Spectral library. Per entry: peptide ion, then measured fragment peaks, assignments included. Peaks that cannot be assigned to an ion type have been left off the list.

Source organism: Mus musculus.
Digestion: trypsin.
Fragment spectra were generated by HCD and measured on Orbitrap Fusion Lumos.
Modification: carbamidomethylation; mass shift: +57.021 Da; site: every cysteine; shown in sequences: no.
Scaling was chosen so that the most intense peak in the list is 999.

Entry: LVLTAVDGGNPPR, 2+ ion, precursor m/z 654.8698
185.165/471 = a2
213.160/873 = b2
369.225/367 = y3
597.304/501 = y6
712.337/690 = y7
811.407/756 = y8
882.447/856 = y9
983.493/999 = y10
1096.570/600 = y11
Posterior probability: 0.99